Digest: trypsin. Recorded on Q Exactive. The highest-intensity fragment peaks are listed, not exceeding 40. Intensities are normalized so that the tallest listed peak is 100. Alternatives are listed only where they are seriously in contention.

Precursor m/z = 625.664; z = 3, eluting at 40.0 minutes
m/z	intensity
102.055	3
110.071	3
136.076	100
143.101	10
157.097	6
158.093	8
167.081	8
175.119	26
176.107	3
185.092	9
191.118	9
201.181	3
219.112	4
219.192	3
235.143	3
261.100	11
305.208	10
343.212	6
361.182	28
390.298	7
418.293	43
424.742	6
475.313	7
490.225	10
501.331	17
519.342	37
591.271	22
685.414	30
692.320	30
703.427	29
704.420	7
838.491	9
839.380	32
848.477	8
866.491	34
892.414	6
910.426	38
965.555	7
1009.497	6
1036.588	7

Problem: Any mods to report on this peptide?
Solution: Yes. The peptide carries the following: an iTRAQ 8-plex tag on the N-terminus.

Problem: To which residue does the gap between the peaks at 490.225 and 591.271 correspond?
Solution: With a residue mass of 101.048, threonine (T) matches the gap of 101.046.

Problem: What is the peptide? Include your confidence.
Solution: (+304.21)-ITPSYVAFTTEGER
Probability correct: 0.99
Runners-up: -

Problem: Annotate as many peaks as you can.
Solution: {"Imm-E": 102.055, "Imm-Y": 136.076, "int(PS-CO)": 157.097, "y1-NH3": 158.093, "int(PS-H2O)": 167.081, "y1": 175.119, "int(PS)": 185.092, "int(AF-CO)": 191.118, "int(AF)": 219.112, "y3": 361.182, "a1": 390.298, "b1": 418.293, "y4": 490.225, "b2-H2O": 501.331, "b2": 519.342, "y5": 591.271, "b4-H2O": 685.414, "y6": 692.320, "b4": 703.427, "a5": 838.491, "y7": 839.380, "b5-H2O": 848.477, "b5": 866.491, "y8-H2O": 892.414, "y8": 910.426, "b6": 965.555, "y9": 1009.497, "b7": 1036.588}

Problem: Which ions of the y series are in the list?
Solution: y1, y3, y4, y5, y6, y7, y8 and y9.

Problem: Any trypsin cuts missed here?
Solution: Zero.